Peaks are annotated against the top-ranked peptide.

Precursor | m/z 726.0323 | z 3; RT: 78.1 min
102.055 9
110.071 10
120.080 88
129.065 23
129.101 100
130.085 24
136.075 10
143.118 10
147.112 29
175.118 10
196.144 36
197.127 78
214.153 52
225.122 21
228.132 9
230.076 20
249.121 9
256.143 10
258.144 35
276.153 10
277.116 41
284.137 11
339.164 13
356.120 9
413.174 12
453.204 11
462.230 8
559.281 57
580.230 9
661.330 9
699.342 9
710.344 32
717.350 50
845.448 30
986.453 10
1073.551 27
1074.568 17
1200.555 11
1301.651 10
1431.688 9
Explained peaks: [(147.112, "y1 +K"), (276.153, "y2 +E"), (462.230, "y3 +W"), (559.281, "y4 +P"), (717.350, "y6 +GT"), (845.448, "y7 +K"), (1073.551, "y9 +DI"), (1301.651, "y11 +EV"), (129.101, "y1-H2O"), (130.085, "y1-NH3"), (258.144, "y2-H2O"), (699.342, "y6-H2O"), (1431.688, "y12-NH3"), (225.122, "b2-NH3"), (339.164, "b3-NH3"), (453.204, "b4-H2O"), (710.344, "b7-H2O"), (986.453, "b9-H2O"), (1200.555, "b11-H2O"), (214.153, "a2"), (228.132, "int LN"), (230.076, "int ND"), (249.121, "int FE-CO"), (256.143, "int PW-CO"), (277.116, "int FE"), (284.137, "int PW"), (102.055, "imm(E)"), (120.080, "imm(F)")]
Best hit: QLNDSGLFEVDIKGTPWEK
Probability correct: 90%
Also possible: none
Modified residues: none; Molecular formula: C98H150N24O32; Matched intensity: 76%; Organism: Streptomyces coelicolor; Precursor neutral mass: 2175.075 Da; Order taken from the database: Q1-F8, E9-V10, D11-I12, G14-T15

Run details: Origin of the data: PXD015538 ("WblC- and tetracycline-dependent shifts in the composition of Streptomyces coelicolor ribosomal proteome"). Source organism: Streptomyces coelicolor A3(2). Experimental condition: strain: A3(2); material: 70S ribosome fraction; genotype: wild type; treatment: untreated. The sample was digested using trypsin. Fragmentation was carried out by HCD, with Q Exactive as the instrument.